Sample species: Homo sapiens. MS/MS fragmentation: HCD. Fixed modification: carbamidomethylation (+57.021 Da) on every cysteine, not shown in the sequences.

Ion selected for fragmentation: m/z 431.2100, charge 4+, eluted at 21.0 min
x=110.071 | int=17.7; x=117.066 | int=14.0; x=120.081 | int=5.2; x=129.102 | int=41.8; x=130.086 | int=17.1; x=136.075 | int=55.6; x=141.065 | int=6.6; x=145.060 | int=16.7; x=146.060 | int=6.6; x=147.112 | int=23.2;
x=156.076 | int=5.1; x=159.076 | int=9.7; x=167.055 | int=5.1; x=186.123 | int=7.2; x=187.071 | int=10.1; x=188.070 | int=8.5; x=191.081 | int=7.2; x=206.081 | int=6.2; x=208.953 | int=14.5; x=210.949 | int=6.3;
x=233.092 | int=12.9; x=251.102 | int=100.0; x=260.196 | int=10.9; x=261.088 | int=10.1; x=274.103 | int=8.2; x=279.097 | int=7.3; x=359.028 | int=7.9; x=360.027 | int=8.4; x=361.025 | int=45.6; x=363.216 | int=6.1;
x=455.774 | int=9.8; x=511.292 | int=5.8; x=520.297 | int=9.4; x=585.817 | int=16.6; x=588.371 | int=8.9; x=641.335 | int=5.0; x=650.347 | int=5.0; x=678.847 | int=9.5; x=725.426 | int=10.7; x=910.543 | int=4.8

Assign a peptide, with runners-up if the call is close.
* DYSGEMEGKHSQILK, firm, 99%

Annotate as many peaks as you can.
110.071 → immonium H
117.066 → int(SG-CO)
129.102 → y1-H2O
130.086 → y1-NH3
136.075 → immonium Y
145.060 → int(SG)
147.112 → y1
159.076 → int(GE-CO)
186.123 → int(GK)
187.071 → int(GE)
251.102 → a2
260.196 → y2
261.088 → b2-H2O
274.103 → int(SGE)
279.097 → b2
363.216 → y6++
455.774 → y8++
511.292 → y9-H2O++
520.297 → y9++
585.817 → y10++
588.371 → y5
641.335 → y11-H2O++
678.847 → y12++
725.426 → y6
910.543 → y8

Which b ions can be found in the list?
b2.

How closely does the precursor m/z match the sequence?
Theory gives m/z 431.2095; the error is then +1.1 ppm.

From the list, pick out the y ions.
y1, y2, y5, y6, y8, y9, y10 and y12.